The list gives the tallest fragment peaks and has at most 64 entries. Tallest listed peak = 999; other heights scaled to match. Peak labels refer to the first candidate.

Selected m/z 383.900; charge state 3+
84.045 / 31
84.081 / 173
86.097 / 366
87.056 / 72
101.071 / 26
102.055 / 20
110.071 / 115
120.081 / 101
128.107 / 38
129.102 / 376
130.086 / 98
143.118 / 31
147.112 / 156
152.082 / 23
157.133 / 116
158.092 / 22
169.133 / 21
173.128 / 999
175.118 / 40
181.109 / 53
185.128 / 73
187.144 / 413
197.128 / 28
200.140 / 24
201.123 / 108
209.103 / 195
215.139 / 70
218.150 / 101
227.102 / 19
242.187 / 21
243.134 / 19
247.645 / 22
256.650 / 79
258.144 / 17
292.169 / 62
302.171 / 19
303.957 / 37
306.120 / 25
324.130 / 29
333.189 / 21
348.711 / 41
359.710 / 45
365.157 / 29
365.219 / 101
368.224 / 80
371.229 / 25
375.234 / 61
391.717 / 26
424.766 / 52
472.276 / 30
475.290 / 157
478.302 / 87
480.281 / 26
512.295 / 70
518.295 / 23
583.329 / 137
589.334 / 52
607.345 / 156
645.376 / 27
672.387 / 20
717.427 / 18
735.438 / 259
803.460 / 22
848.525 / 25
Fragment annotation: 147.112 y1; 218.150 y2; 365.219 y3; 478.302 y4; 607.345 y5; 735.438 y6; 368.224 y6^2+; 848.525 y7; 424.766 y7^2+; 475.290 y8^2+; 201.123 b2; 302.171 b3; 672.387 b6; 129.102 y1-18; 130.086 y1-17; 200.140 y2-18; 589.334 y5-18; 717.427 y6-18; 359.710 y6-17^2+; 173.128 a2; 187.144 int LT-28; 197.128 int LT-18; 215.139 int LT; 242.187 int LK; 243.134 int EL; 258.144 int KE; 371.229 int LKE; 472.276 int TLKE; 518.295 int KELF; 84.045 imm. E-18; 84.081 imm. K-17; 86.097 imm. L/I; 102.055 imm. E; 120.081 imm. F
Top hit: SLTLKELFAK
Assignment confidence: 99%
Alternative assignments: nothing close
Mods: none; Chemical formula: C54H92N12O15; Monoisotopic mass: 1148.6805 Da; Explained intensity: 73%; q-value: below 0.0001; From protein: AMP deaminase 1 (Ampd1, Q3V1D3); Location: 336-345; Protein's organism: Mus musculus; Neutral mass: 1148.678 Da

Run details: The specimen is from Mus musculus. Digestion was done with trypsin. Measured on Q Exactive HF (HCD).